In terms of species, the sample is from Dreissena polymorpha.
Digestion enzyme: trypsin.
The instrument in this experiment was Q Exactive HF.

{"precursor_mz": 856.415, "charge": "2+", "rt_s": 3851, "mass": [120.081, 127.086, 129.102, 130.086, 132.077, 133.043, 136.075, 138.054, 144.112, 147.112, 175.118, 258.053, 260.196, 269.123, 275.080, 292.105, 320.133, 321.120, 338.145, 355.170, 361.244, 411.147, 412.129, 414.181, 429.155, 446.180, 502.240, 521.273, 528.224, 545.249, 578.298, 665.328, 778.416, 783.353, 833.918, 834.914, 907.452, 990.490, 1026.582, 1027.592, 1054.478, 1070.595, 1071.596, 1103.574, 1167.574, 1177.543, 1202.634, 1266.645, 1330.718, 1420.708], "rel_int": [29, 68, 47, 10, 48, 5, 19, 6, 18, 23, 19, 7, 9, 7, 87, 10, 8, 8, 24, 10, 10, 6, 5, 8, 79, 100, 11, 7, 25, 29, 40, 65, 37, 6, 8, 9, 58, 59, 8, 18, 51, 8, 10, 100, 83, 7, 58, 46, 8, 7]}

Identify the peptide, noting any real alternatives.
NC(+57.02)K(+43.01)VLM(+15.99)ELSGC(+57.02)TLK, 0.90

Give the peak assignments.
129.102 y1-H2O, 130.086 y1-NH3, 133.043 imm C(cam), 147.112 y1, 258.053 b2-NH3, 260.196 y2, 275.080 b2, 361.244 y3, 429.155 b3-NH3, 446.180 b3, 521.273 y4, 528.224 b4-NH3, 545.249 b4, 578.298 y5, 665.328 y6, 778.416 y7, 783.353 b13 2+, 907.452 y8, 990.490 y9-CH4SO, 1054.478 y9, 1103.574 y10-CH4SO, 1167.574 y10, 1202.634 y11-CH4SO, 1266.645 y11, 1420.708 y12-NH3